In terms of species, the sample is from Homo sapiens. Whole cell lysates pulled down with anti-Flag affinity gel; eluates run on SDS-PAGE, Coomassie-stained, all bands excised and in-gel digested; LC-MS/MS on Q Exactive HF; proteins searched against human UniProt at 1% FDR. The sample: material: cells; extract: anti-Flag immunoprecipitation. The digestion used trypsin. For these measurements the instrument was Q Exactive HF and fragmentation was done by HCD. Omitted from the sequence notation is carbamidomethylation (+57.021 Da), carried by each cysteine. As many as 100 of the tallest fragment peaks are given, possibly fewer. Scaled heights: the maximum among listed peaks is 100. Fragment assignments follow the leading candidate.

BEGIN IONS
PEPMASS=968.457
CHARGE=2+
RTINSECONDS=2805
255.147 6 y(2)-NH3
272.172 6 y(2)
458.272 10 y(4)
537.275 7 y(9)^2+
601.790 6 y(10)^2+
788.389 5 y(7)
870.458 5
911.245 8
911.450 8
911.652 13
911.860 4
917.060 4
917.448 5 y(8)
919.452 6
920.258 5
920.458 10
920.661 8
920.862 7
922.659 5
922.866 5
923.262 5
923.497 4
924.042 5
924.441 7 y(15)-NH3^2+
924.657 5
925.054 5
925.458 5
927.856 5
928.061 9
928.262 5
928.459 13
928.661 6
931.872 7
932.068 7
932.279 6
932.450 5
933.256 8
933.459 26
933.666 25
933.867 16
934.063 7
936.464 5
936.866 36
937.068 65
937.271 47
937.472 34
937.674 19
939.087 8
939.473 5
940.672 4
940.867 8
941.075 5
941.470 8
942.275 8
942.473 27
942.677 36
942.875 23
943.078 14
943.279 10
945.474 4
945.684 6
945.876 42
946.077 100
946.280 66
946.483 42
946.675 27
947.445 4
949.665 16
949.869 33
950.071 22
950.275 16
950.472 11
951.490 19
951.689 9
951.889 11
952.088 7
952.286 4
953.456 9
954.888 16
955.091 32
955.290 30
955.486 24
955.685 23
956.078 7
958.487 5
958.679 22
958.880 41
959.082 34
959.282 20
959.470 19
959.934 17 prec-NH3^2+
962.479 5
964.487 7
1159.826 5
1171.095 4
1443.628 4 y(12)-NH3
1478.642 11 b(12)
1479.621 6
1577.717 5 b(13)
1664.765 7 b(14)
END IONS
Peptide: AYLQEEERENSEVSPR - probable
Modifications: none; Theoretical neutral mass: 1934.8970 Da; Matched intensity: 7%; Bonds covered: 7 of 15; Protein match: Inositol 1,4,5-trisphosphate-gated calcium channel ITPR3 (ITPR3, Q14573); Location: 2032-2047; Species: Homo sapiens; Observed mass: 1934.899 Da; Residues the ladder does not order: A1-E6, N10-E12, P15-R16